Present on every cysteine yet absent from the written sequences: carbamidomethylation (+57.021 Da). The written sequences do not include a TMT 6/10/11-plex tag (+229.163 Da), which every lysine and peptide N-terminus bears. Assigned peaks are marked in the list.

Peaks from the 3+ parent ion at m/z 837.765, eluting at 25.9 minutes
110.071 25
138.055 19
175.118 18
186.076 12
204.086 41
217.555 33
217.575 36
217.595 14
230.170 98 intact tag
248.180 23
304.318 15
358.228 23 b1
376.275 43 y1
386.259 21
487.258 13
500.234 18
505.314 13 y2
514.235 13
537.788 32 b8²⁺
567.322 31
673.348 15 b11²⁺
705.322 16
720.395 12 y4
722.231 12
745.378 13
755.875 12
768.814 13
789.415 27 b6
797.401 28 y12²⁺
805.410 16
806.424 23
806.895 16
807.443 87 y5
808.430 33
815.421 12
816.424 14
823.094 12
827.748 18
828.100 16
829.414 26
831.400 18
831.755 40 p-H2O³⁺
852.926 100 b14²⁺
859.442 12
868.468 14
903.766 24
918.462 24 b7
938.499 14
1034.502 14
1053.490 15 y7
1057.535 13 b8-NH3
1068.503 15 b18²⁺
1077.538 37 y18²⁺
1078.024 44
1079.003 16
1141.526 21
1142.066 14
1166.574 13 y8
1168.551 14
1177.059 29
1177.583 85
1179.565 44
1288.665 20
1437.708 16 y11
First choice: QSSSAVERPSSLMDSSQEK (high)
Modifications: only the fixed ones | Molecular formula: C97[13C]8H177N27[15N]2O39S | Intensity explained: 40% | Cleavages seen: 10 of 18 | Neutral mass: 2510.273 Da | Residues whose order the peaks leave open: S2-V6, P9-S11, M13-D14, S16-Q17

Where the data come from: The material is from Rattus norvegicus. Experimental condition: material: adenohypophysis; multiplexed conditions: negative control and GnRH (gonadorelin) treated. The protease used was trypsin. Data were collected with HCD fragmentation on Q Exactive HF.